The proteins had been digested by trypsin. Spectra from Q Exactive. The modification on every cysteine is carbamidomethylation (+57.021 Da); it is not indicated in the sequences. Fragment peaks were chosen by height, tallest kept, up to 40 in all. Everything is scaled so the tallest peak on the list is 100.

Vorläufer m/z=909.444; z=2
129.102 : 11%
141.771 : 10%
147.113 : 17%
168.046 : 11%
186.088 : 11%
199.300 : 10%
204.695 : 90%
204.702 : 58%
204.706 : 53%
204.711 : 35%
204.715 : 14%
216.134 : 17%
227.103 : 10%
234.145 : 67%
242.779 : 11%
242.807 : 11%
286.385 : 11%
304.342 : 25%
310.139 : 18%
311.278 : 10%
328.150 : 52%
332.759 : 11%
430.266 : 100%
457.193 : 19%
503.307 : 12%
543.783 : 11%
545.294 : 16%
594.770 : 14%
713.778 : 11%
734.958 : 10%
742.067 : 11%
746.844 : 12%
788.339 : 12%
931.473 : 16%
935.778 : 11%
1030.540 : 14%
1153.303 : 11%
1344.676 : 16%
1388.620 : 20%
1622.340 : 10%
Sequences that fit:
* [Acetyl]-TTTEGQQVEEKDPVSK 0.90
Modifications: acetylation on the N-terminus; Formula: C75H124N20O32; Measured neutral mass: 1816.873 Da; Residues the ladder does not order: T1-Q7, E9-K11, P13-V14
Marked peaks: 147.113 is y1 +K | 234.145 is y2 +S | 430.266 is y4 +PV | 545.294 is y5 +D | 931.473 is y8 +EEK | 1030.540 is y9 +V | 788.339 is b7 | 1388.620 is b12 | 129.102 is y1-H2O | 216.134 is y2-H2O | 227.103 is b2-H2O | 328.150 is b3-H2O | 457.193 is b4-H2O | 186.088 is internal-GQ